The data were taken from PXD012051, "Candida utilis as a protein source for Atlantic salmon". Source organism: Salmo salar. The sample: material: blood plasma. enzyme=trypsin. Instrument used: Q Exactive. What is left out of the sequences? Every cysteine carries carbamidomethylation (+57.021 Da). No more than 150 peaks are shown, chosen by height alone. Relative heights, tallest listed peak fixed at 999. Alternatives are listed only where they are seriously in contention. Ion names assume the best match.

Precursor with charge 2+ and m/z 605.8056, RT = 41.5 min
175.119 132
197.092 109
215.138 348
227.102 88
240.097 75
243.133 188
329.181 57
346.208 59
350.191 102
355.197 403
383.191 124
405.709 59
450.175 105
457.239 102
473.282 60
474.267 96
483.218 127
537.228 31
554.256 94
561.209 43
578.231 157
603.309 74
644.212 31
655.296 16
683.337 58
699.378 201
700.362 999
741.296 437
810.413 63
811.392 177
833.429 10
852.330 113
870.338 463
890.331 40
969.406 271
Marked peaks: 346.208 y3 +QAK, 474.267 y4 +Q, 603.309 y5 +E, 700.362 y6 +P, 383.191 b4, 329.181 y3-NH3, 457.239 y4-NH3, 683.337 y6-NH3, 810.413 y7-H2O, 811.392 y7-NH3, 405.709 y7-H2O++, 355.197 a4, 483.218 internal-QPEQ, 554.256 internal-PEQQA
Likeliest peptide: (-17.03)-QTGLQPEQQAK
Estimated confidence: high
PTMs: cyclisation to pyroglutamate on the N-terminus; Chemical formula: C51H83N15O19; Theoretical neutral mass: 1209.5990 Da; Precursor error: -1.9 ppm; Intensity explained: 45%; Source protein: Venom factor isoform X1 (LOC106592053, A0ABM3DZ83); Residues: 465-475; Taxon: Salmo salar; Neutral mass: 1209.597 Da
Probable co-eluting peptide: ELVEYQCDR/2 at m/z 606.27, with 175.119 y1, 243.133 b2, 450.175 y3, 578.231 y4, 741.296 y5, 870.338 y6, 969.406 y7